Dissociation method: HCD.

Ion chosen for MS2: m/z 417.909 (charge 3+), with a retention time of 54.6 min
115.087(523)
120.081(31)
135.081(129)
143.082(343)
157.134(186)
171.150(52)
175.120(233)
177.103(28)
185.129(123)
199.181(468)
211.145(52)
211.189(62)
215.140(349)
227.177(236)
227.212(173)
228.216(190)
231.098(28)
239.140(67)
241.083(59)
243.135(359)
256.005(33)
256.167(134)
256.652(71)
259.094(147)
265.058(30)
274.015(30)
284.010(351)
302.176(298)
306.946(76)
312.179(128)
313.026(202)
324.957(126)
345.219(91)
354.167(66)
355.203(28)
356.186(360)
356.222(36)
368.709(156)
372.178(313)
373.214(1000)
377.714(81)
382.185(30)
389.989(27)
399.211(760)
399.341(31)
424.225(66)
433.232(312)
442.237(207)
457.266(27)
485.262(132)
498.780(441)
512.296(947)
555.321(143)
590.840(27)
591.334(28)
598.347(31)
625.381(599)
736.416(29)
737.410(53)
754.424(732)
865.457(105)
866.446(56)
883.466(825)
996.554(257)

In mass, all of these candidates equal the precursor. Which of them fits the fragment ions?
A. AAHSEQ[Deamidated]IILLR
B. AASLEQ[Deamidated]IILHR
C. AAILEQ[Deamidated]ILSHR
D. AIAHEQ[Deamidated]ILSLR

C fits best.

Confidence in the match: high, 99%
Annotated peaks: 512.296: y4 | 883.466: y7 | 399.211: y3 | 754.424: y6 | 625.381: y5 | 115.087: a2 | 199.181: internal IL-28 | 498.780: y8(2+) | 243.135: internal LE | 215.140: internal LE-28 | 143.082: b2 | 372.178: internal LEQ[Deamidated] | 433.232: y7-18(2+) | 996.554: y8 | 227.177: internal IL | 175.120: y1 | 442.237: y7(2+) | 157.134: internal AI-28 | 368.709: y6-18(2+) | 259.094: internal EQ[Deamidated] | 555.321: y9(2+) | 256.167: b3 | 485.262: internal ILEQ[Deamidated] | 312.179: y2 | 185.129: internal AI | 865.457: y7-18 | 377.714: y6(2+) | 256.652: y4(2+) | 354.167: internal LEQ[Deamidated]-18 | 241.083: internal EQ[Deamidated]-18 | 866.446: y7-17 | 356.222: internal ILE | 382.185: y3-17 | 736.416: y6-18 | 231.098: internal EQ[Deamidated]-28 | 590.840: y10(2+)